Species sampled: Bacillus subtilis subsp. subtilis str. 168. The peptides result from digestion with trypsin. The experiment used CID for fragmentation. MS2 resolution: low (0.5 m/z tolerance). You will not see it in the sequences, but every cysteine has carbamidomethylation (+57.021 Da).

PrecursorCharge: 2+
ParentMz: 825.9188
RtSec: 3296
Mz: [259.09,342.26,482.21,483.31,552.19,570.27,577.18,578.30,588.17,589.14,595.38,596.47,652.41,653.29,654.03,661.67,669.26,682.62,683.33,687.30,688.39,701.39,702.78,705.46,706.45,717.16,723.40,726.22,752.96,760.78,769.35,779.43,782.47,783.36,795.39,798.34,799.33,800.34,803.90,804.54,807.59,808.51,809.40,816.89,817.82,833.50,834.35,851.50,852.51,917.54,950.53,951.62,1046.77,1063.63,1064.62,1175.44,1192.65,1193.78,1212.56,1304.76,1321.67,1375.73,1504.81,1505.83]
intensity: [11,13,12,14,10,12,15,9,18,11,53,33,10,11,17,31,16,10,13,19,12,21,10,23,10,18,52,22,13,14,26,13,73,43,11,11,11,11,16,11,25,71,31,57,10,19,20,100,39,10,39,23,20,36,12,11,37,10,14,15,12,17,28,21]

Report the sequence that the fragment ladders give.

Precursor m/z = 825.9188, charge = 2+, neutral mass = 1649.823 Da.

y ladder as read from the C-terminus, with water plus a proton (19.018) as the base:
y? 595.38: +576.36 = an open gap
y? 723.40: +128.02 = K/Q
y? 851.50: +128.10 = K/Q
y? 950.53: +99.03 = V
y? 1063.63: +113.10 = L/I
y? 1192.65: +129.02 = E
y? 1321.67: +129.02 = E
The last y ion falls 329.16 short of MH+, which corresponds to an open gap

b series (read from the N-terminus; start 1.007, a proton):
b? 701.39: +700.38 = an open gap
b? 800.34: +98.95 = V
b? 1212.56: +412.22 = an open gap
b? 1375.73: +163.17 = Y
b? 1504.81: +129.08 = E
The gap from the last b ion to the whole peptide (MH+, less water) is 128.01, which corresponds to K/Q

Between the cleavages of b 1212.56 and y 595.38, by the precursor mass: 156.10 = R

Combined: (329.16 Da)EELV(K/Q)(K/Q)RYE(K/Q). These steps give only the mass of each gap. Any L could be I.

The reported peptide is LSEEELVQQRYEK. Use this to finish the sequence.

329.16 = LSE (calculated 329.159)
Whole peptide: calculated 1649.826 Da, measured 1649.823.

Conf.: confident
Peak assignments:
- 595.38: y4
- 723.40: y5
- 851.50: y6
- 950.53: y7
- 1063.63: y8
- 1192.65: y9
- 1321.67: y10
- 661.67: y10^2
- 769.35: y12^2
- 701.39: b6
- 800.34: b7
- 1212.56: b10
- 1375.73: b11
- 1504.81: b12
- 752.96: b12^2
- 259.09: y2-NH3
- 705.46: y5-H2O
- 833.50: y6-H2O
- 570.27: b5-H2O
- 683.33: b6-H2O
- 782.47: b7-H2O
- 816.89: p-H2O^2
- 706.45: y5-H2O 13C
- 783.36: b7-H2O 13C
- 852.51: y6 13C
- 951.62: y7 13C
- 1064.62: y8 13C
- 1193.78: y9 13C
- 1505.83: b12 13C